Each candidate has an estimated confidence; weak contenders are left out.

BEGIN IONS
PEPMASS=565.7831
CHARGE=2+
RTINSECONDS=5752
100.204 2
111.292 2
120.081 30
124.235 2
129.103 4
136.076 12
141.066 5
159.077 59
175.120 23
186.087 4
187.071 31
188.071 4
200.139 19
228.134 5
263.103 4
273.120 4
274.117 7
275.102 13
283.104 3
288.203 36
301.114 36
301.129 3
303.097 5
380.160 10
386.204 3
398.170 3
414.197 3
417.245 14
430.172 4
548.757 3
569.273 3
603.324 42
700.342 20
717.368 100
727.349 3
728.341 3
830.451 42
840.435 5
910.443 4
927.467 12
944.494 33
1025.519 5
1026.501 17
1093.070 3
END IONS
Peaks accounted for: 717.368 y5; 159.077 a2; 830.451 y6; 603.324 y4; 288.203 y2; 301.114 b3; 944.494 y7; 187.071 b2; 175.120 y1; 700.342 y5-NH3; 200.139 internal-NI-CO; 417.245 y3; 927.467 y7-NH3; 228.134 internal-NI; 186.087 internal-AN; 273.120 a3; 430.172 internal-NWE; 414.197 b4; 283.104 b3-H2O; 386.204 a4; 301.129 internal-NW
Possible peptides: {"DANINWELR": "very strong"}
Mods: none | Monoisotopic mass: 1129.5516 Da | Error: +0.0 ppm | Explained intensity: 77% | Backbone bonds with an ion: 7 of 8 | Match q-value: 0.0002 | Observed mass: 1129.552 Da

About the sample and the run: Source organism: Nautilia sp. PV-1. Recorded for this sample: strain: PV-1; material: cells; genome: NZ_CP026530. Cleavage enzyme: trypsin. The instrument used was Q Exactive HF.